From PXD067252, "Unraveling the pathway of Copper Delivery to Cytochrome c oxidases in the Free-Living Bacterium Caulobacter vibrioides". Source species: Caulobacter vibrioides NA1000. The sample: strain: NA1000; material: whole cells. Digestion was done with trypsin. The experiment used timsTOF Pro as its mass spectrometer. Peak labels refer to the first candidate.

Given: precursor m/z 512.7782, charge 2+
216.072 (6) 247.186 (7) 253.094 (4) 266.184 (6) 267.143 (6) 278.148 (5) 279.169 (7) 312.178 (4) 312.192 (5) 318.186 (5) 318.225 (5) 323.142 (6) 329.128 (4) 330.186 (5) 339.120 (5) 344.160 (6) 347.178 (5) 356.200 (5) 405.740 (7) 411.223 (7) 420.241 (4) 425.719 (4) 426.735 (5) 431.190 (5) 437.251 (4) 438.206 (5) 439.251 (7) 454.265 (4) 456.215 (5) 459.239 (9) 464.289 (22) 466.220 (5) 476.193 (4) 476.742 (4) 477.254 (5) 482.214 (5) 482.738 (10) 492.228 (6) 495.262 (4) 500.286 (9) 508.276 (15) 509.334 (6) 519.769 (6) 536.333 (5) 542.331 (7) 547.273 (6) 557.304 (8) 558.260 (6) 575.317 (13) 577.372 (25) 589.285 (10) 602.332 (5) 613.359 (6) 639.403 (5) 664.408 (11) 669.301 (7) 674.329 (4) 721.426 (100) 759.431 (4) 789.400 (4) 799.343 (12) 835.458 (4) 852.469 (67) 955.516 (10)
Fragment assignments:
ion	m/z
y_4	464.289
y_5 +I	577.372
y_6 +S	664.408
y_7 +G	721.426
y_8 +M	852.469
y_8(2+)	426.735
y_9(2+) +T	477.254
Top candidate: ATMGSIFAVK
Est. probability: 99%
Mods: none | Calculated mass: 1023.5423 Da | Precursor error: -0.4 ppm | Intensity explained: 40% | Cleavages seen: 6 of 9 | From protein: 23S rRNA methyltransferase (CCNA_01245, A0A0H3C6W2) | Position in protein: 165-174 | Residues the ladder does not order: F7-K10